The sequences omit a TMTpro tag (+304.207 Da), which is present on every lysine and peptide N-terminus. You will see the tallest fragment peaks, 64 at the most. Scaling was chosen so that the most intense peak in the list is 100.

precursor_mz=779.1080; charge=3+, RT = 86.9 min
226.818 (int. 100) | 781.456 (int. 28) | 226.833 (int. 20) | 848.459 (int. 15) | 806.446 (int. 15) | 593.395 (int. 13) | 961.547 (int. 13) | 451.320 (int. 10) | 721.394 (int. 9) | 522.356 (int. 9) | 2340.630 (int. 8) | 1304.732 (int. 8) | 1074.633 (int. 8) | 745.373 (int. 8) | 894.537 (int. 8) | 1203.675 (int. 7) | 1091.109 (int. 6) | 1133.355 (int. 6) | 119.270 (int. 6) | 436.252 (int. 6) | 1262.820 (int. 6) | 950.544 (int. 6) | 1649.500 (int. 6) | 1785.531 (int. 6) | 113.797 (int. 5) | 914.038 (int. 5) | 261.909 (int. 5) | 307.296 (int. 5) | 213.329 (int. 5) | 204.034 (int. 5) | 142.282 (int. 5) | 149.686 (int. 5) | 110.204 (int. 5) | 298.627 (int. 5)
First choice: MNIGQILETHLGMAAK, probability 0.99
PTMs: only the fixed ones
Molecular formula: C90[13C]14H177N23[15N]4O28S2
Monoisotopic mass: 2334.3049 Da
Explained intensity: 41%
Backbone bonds with an ion: 12 of 15
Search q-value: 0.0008
Precursor neutral mass: 2334.302 Da
Order not shown by the fragments: N2-Q5
Labelled peaks: 451.320 y1, 522.356 y2, 593.395 y3, 781.456 y5, 894.537 y6, 950.544 y15²⁺, 436.252 b1, 848.459 b5, 961.547 b6, 1074.633 b7, 1203.675 b8, 1304.732 b9, 721.394 b10²⁺, 806.446 b12²⁺

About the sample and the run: The protease used was trypsin. Instrument = Orbitrap Fusion Lumos.